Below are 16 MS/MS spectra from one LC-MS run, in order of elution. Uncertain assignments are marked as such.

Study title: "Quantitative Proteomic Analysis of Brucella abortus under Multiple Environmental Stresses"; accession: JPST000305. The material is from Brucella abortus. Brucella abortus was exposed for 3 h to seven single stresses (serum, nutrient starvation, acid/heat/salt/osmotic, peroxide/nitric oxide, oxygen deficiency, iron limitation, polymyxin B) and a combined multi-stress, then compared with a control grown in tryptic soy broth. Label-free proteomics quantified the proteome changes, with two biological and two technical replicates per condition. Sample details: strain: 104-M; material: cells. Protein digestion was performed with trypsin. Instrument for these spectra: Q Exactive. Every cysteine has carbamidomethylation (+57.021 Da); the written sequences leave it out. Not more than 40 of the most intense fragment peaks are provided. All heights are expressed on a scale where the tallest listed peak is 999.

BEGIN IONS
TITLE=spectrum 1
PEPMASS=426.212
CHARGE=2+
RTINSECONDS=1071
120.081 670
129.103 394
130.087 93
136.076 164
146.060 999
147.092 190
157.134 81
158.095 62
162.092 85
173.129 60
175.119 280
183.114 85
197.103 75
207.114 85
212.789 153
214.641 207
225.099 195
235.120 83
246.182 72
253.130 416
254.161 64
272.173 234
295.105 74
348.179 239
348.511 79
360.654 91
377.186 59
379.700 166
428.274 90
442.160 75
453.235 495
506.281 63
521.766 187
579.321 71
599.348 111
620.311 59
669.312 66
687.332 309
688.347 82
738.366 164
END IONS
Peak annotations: no assignments
Best match: unassigned
Observed mass: 850.409 Da

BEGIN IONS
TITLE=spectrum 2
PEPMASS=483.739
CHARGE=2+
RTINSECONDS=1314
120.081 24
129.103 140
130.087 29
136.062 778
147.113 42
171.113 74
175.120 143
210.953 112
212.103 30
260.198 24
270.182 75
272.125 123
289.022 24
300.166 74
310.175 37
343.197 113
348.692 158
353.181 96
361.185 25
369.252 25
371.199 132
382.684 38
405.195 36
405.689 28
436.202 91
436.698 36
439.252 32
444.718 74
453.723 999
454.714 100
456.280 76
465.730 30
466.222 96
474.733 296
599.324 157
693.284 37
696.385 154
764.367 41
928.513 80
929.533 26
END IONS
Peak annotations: no assignments
Best match: unknown
Observed mass: 965.463 Da

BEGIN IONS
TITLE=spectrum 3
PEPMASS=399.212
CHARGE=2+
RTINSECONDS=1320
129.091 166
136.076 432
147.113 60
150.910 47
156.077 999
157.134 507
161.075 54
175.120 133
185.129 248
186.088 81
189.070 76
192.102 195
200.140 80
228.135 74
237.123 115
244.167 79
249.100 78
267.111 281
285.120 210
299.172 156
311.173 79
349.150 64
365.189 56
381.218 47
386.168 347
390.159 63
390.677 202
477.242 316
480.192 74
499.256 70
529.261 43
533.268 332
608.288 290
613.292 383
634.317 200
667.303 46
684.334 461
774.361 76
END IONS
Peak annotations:
175.120,y1 +R
613.292,y5
684.334,y6 +A
185.129,b2 +LA
667.303,y6-17
157.134,a2
244.167,a3
136.076,imm(Y)
Best match: LASTYSR
Match probability: 40%
Close rivals: none close
Observed mass: 796.409 Da

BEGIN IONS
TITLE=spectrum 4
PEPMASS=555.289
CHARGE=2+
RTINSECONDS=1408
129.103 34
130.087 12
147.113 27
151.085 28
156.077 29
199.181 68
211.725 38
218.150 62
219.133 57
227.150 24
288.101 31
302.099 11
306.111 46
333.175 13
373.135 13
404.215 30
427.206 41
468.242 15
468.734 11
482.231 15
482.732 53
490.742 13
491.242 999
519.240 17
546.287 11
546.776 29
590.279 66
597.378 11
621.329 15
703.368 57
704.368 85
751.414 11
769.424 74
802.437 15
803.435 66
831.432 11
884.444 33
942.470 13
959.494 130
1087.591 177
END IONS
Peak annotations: no assignments
Best match: none found
Observed mass: 1108.563 Da
Several fragments fit a peptide of similar m/z: GTM(ox)VLADADAK, 2+, precursor 554.27. Ions: y1 147.113, y2 218.150, b3 306.111, y3 333.175, y4 404.215, y5 519.240, y6 590.279

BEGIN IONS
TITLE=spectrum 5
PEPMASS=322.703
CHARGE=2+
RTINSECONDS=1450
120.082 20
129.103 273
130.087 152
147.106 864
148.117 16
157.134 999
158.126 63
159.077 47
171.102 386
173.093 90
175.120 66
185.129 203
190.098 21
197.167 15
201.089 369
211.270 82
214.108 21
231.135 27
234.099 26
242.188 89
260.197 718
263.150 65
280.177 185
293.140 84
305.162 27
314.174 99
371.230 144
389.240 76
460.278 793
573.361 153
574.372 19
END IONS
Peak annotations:
389.240,y4
460.278,y5 +A
185.129,b2 +IA
371.230,y4-18
157.134,a2
Best match: IAASLLG
Match probability: 25%
Close rivals: none close
Observed mass: 643.391 Da

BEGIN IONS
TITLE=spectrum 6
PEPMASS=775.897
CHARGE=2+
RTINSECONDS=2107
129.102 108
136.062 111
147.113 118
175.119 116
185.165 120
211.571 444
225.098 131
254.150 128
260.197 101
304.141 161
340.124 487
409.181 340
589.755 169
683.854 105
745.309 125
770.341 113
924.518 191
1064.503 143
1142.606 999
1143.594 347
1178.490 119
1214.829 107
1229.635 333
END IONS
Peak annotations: no assignments
Best match: none found
Observed mass: 1549.779 Da

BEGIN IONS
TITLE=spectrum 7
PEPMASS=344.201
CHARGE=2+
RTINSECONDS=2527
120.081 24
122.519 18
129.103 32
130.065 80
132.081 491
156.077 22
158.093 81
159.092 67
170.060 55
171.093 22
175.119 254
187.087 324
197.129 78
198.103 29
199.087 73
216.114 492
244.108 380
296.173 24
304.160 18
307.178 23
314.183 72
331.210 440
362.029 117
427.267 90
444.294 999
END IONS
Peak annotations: no assignments
Best match: unassigned
Observed mass: 686.387 Da

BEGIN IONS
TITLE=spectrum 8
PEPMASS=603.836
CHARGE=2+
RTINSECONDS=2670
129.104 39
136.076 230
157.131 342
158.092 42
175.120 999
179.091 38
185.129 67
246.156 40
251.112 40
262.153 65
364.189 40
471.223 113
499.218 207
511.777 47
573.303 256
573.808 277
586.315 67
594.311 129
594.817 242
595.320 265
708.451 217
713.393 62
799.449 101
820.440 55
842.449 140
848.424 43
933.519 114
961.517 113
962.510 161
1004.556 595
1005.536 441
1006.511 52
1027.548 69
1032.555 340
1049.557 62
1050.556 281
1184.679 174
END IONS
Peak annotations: no assignments
Best match: no reliable match
Observed mass: 1205.657 Da

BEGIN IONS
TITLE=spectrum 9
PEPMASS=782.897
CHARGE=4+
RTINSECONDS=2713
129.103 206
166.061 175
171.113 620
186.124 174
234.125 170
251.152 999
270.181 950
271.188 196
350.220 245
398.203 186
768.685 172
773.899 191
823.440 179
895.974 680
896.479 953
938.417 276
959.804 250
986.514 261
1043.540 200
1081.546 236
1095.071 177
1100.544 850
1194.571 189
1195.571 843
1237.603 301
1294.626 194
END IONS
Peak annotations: no assignments
Best match: no confident match
Observed mass: 3127.559 Da
Several fragments fit a peptide of similar m/z: IHVEQCGNPDGKPVIMIHGGPGGGITPTMR, 4+, precursor 782.14. Ions: b2 251.152, b3 350.220, b8 938.417, y10 986.514, y12 1100.544, y13 1237.603

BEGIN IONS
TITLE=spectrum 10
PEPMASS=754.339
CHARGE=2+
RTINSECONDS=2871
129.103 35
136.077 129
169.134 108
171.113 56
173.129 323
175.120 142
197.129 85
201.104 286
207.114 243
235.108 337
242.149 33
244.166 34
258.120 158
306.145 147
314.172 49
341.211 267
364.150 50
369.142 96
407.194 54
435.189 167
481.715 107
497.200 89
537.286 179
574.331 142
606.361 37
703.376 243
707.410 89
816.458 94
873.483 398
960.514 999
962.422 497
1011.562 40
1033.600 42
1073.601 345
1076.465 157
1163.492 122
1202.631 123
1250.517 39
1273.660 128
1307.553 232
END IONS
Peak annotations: no assignments
Best match: none found
Observed mass: 1506.663 Da
Several fragments fit a peptide of similar m/z: AYAEISGIESAQIR, 2+, precursor 754.39. Ions: y1 175.120, b2 235.108, b3 306.145, b4 435.189, y5 574.331, y6 703.376, y7 816.458, y8 873.483, y9 960.514, y10 1073.601, y11 1202.631

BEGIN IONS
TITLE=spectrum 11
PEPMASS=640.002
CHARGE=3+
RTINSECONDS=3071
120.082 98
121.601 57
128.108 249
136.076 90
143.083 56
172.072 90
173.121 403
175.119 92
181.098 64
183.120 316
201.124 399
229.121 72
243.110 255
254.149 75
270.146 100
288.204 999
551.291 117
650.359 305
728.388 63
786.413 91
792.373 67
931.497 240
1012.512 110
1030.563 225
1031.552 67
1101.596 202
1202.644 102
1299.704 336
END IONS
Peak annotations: no assignments
Best match: unassigned
Observed mass: 1916.984 Da

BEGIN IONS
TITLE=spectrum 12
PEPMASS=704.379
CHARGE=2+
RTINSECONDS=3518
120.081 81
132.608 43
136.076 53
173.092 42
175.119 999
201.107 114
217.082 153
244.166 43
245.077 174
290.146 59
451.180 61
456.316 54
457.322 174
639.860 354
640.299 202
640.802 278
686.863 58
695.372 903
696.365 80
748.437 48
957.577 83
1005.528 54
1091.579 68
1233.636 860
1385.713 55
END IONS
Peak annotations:
175.119,y1 +R
290.146,b3 +AAF
1005.528,b9
1233.636,b11 +ID
695.372,precursor-18(2+)
120.081,imm(F)
Best match: AAFSRASKWIDR
Match probability: 60%
Close rivals: none close
Observed mass: 1406.743 Da

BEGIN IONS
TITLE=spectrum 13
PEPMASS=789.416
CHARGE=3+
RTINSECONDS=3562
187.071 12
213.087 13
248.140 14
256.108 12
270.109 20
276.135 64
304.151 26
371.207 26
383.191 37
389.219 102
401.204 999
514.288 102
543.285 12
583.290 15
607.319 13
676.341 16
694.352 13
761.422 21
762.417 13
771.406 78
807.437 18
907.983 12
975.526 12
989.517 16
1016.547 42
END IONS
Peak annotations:
694.352,y6
807.437,y7 +L
1016.547,b20(2+)
771.406,b16-18(2+)
Best match: VIAESHTGIAAFGGTFLLM(ox)VGMK
Match probability: 30%
Close rivals: VIAESHTGIAAFGGTFLLMVGM(ox)K (25%); HADIGISLPGTGETPSAPVFVDGK with an M+1 precursor (15%)
Observed mass: 2365.226 Da

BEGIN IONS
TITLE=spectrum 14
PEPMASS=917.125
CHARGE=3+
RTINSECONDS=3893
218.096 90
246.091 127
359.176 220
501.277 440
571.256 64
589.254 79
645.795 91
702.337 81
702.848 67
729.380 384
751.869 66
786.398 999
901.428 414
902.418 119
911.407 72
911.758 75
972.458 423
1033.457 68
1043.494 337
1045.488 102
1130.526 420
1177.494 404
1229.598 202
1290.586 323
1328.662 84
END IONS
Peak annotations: no assignments
Best match: not identified
Observed mass: 2748.353 Da

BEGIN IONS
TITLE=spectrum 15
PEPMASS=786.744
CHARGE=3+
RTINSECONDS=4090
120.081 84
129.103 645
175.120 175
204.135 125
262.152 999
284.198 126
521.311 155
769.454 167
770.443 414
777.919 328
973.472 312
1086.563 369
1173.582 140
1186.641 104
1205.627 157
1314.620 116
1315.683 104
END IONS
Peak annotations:
204.135,y2 +GK
521.311,y5 +FGL
973.472,y9
1086.563,y10 +L
1173.582,b10
129.103,y1-18
120.081,imm(F)
Best match: VKQDLNFAQEVLDAEHFGLGK
Match probability: 90%
Close rivals: none close
Observed mass: 2357.210 Da

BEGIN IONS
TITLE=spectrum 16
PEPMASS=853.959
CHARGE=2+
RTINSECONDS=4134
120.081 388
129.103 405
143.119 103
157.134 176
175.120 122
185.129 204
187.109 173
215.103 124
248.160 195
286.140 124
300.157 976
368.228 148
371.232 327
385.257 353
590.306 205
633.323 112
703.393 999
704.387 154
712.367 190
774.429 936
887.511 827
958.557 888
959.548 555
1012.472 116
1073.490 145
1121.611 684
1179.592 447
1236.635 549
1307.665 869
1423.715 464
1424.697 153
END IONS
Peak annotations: no assignments
Best match: no reliable match
Observed mass: 1705.903 Da
Several fragments fit a peptide of similar m/z: ALDVADYALAGGGFPIR, 2+, precursor 853.45. Ions: y1 175.120, b2 185.129, b3 300.157, y3 385.257, y7 703.393, y8 774.429, y9 887.511, y11 1121.611, y12 1236.635